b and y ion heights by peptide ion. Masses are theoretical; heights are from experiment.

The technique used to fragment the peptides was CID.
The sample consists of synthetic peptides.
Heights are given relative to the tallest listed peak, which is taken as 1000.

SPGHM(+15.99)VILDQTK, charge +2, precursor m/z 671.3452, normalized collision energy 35
(242.11,9) <b(3)>
(248.16,52) <y(2)>
(313.14,8) <b(6)(2+)>
(359.21,161) <y(6)(2+)>
(369.68,7) <b(7)(2+)>
(376.22,182) <y(3)>
(379.17,114) <b(4)>
(426.23,14) <b(8)(2+)>
(482.26,7) <y(8)(2+)>
(483.74,24) <b(9)(2+)>
(491.25,278) <y(4)>
(526.21,100) <b(5)>
(547.77,286) <b(10)(2+)>
(550.79,1000) <y(9)(2+)>
(579.30,750) <y(10)(2+)>
(598.29,41) <b(11)(2+)>
(604.33,317) <y(5)>
(625.28,134) <b(6)>
(627.83,388) <y(11)(2+)>
(717.41,271) <y(6)>
(738.36,192) <b(7)>
(816.48,355) <y(7)>
(851.44,185) <b(8)>
(963.52,383) <y(8)>
(966.47,367) <b(9)>
(1094.53,117) <b(10)>
(1100.58,68) <y(9)>
(1157.60,94) <y(10)>
(1195.58,86) <b(11)>
(1254.65,2) <y(11)>

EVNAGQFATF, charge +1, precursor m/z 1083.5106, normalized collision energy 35
(343.16,11) <b(3)>
(414.20,27) <b(4)>
(471.22,22) <b(5)>
(485.24,38) <y(4)>
(599.28,264) <b(6)>
(613.30,82) <y(5)>
(670.32,149) <y(6)>
(741.36,154) <y(7)>
(746.35,445) <b(7)>
(817.38,751) <b(8)>
(855.40,482) <y(8)>
(918.43,1000) <b(9)>
(954.47,8) <y(9)>

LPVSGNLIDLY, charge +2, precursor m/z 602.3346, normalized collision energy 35
(182.08,205) <y(1)>
(211.14,4) <b(2)>
(295.17,111) <y(2)>
(310.21,70) <b(3)>
(397.24,52) <b(4)>
(410.19,204) <y(3)>
(454.27,37) <b(5)>
(523.28,115) <y(4)>
(568.31,48) <b(6)>
(636.36,39) <y(5)>
(681.39,177) <b(7)>
(750.40,10) <y(6)>
(794.48,403) <b(8)>
(807.42,7) <y(7)>
(894.46,80) <y(8)>
(909.50,498) <b(9)>
(1022.59,1000) <b(10)>
(1090.58,7) <y(10)>

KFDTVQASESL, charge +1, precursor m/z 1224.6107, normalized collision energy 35
(391.20,28) <b(3)>
(435.21,11) <y(4)>
(492.25,19) <b(4)>
(506.25,13) <y(5)>
(591.31,167) <b(5)>
(634.30,62) <y(6)>
(719.37,200) <b(6)>
(733.37,25) <y(7)>
(790.41,488) <b(7)>
(834.42,55) <y(8)>
(877.44,303) <b(8)>
(949.45,10) <y(9)>
(1006.48,1000) <b(9)>
(1093.52,757) <b(10)>
(1096.52,61) <y(10)>

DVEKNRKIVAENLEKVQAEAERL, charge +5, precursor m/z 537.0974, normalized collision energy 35
(209.13,4) <y(3)(2+)>
(215.10,55) <b(2)>
(236.62,1) <b(4)(2+)>
(244.65,4) <y(4)(2+)>
(248.13,1) <b(6)(3+)>
(288.20,59) <y(2)>
(290.83,2) <b(7)(3+)>
(293.65,2) <b(5)(2+)>
(328.53,8) <b(8)(3+)>
(344.68,23) <y(6)(2+)>
(348.53,4) <y(9)(3+)>
(361.55,4) <b(9)(3+)>
(371.70,7) <b(6)(2+)>
(391.55,9) <y(10)(3+)>
(408.71,9) <y(7)(2+)>
(417.25,229) <y(3)>
(428.24,103) <b(11)(3+)>
(435.74,17) <b(7)(2+)>
(458.25,28) <y(8)(2+)>
(488.28,1000) <y(4)>
(533.95,1) <y(14)(3+)>
(586.28,60) <b(5)>
(586.82,857) <y(10)(2+)>
(589.66,21) <b(15)(3+)>
(604.67,32) <y(16)(3+)>
(617.33,416) <y(5)>
(622.69,69) <b(16)(3+)>
(641.86,219) <b(11)(2+)>
(643.36,268) <y(11)(2+)>
(647.37,29) <y(17)(3+)>
(688.36,116) <y(6)>
(698.88,578) <b(12)(2+)>
(699.40,651) <y(18)(3+)>
(700.38,308) <y(12)(2+)>
(737.41,29) <y(19)(3+)>
(742.38,8) <b(6)>
(755.42,157) <b(13)(2+)>
(755.74,157) <b(20)(3+)>
(764.90,12) <y(13)(2+)>
(780.11,2) <y(20)(3+)>
(800.42,10) <y(14)(2+)>
(816.42,21) <y(7)>
(819.94,97) <b(14)(2+)>
(849.95,1) <y(15)(2+)>
(850.79,4) <b(22)(3+)>
(856.15,2) <y(22)(3+)>
(870.48,5) <b(7)>
(883.99,8) <b(15)(2+)>
(906.50,2) <y(16)(2+)>
(915.49,20) <y(8)>
(933.53,5) <b(16)(2+)>
(970.54,1) <y(17)(2+)>
(983.56,6) <b(8)>
(997.56,2) <b(17)(2+)>
(1043.58,1) <y(9)>
(1048.59,1) <y(18)(2+)>
(1082.63,2) <b(9)>
(1097.59,1) <b(19)(2+)>
(1105.62,1) <y(19)(2+)>
(1153.67,1) <b(10)>
(1172.63,1) <y(10)>
(1197.63,1) <b(21)(2+)>
(1234.18,1) <y(21)(2+)>
(1282.71,1) <b(11)>
(1283.72,1) <y(22)(2+)>
(1638.88,1) <b(14)>

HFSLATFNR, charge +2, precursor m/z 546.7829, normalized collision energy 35
(175.12,8) <y(1)>
(243.13,1) <b(4)(2+)>
(269.14,4) <y(4)(2+)>
(285.13,499) <b(2)>
(289.16,7) <y(2)>
(329.17,15) <b(6)(2+)>
(361.20,3) <y(6)(2+)>
(372.17,36) <b(3)>
(436.23,25) <y(3)>
(459.73,3) <b(8)(2+)>
(478.25,8) <y(8)(2+)>
(485.25,34) <b(4)>
(556.29,25) <b(5)>
(608.32,127) <y(5)>
(657.34,14) <b(6)>
(721.40,148) <y(6)>
(804.40,7) <b(7)>
(808.43,1000) <y(7)>
(918.45,12) <b(8)>
(955.50,295) <y(8)>

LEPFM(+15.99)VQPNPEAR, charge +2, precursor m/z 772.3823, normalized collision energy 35
(243.13,3) <b(2)>
(246.16,7) <y(2)>
(340.19,1) <b(3)>
(342.18,1) <y(6)(2+)>
(375.20,2) <y(3)>
(406.21,1) <y(7)(2+)>
(472.25,33) <y(4)>
(487.26,3) <b(4)>
(529.26,5) <y(9)(2+)>
(586.29,6) <y(5)>
(602.79,12) <y(10)(2+)>
(634.29,14) <b(5)>
(651.32,1000) <y(11)(2+)>
(683.35,251) <y(6)>
(715.84,9) <y(12)(2+)>
(733.36,50) <b(6)>
(811.41,96) <y(7)>
(861.42,87) <b(7)>
(910.47,57) <y(8)>
(958.47,4) <b(8)>
(1057.51,31) <y(9)>
(1072.51,19) <b(9)>
(1169.57,1) <b(10)>
(1204.58,5) <y(10)>
(1298.61,7) <b(11)>
(1301.63,27) <y(11)>
(1369.65,7) <b(12)>
(1430.67,1) <y(12)>